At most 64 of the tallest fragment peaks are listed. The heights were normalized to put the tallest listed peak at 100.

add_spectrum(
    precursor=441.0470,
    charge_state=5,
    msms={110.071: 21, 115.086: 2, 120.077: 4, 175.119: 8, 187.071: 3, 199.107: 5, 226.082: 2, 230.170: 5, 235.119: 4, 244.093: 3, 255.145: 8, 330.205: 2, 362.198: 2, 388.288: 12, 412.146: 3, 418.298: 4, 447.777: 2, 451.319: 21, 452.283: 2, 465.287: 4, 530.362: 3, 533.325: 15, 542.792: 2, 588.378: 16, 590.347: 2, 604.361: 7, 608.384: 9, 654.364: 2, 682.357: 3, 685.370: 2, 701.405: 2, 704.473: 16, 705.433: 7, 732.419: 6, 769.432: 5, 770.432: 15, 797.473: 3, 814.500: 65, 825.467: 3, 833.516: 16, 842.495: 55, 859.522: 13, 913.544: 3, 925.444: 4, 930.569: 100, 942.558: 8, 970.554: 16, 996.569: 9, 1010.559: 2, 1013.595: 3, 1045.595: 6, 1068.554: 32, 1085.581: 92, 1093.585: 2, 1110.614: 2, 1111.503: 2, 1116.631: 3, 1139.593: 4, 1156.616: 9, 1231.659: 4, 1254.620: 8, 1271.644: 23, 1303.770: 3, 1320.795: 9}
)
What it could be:
1. (tmtpro)-FRPHQDADPEK(tmtpro)PR 99%
Molecular formula: C85[13C]14H155N25[15N]4O27 | Error: -0.5 ppm | Backbone bonds with an ion: 11 of 12 | Protein: Cell surface hyaluronidase (Cemip2, Q5FWI3) | Precursor neutral mass: 2200.199 Da | Residues whose order the peaks leave open: K11-P12
Fragment matches: 110.071 immonium H, 175.119 y(1), 187.071 int. DA, 235.119 int. PH, 244.093 int. QD, 255.145 y(2)-NH3, 452.283 b(1), 530.362 int. K(tmtpro)P, 608.384 b(2), 704.473 y(3), 705.433 b(3), 814.500 a(4), 825.467 b(4)-NH3, 833.516 y(4), 842.495 b(4), 913.544 y(5)-NH3, 930.569 y(5), 942.558 a(5), 970.554 b(5), 1045.595 y(6), 1068.554 b(6)-NH3, 1085.581 b(6), 1116.631 y(7), 1139.593 b(7)-NH3, 1156.616 b(7), 1231.659 y(8), 1254.620 b(8)-NH3, 1271.644 b(8)

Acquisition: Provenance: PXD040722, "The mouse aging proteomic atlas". Species of origin: Mus musculus. Sample details: strain: C57BL/6J; genotype: wild type; mixed in run: ages 6, 15, 24 and 30 months. Proteins were cut into peptides with trypsin. Acquisition instrument: Orbitrap Fusion Lumos.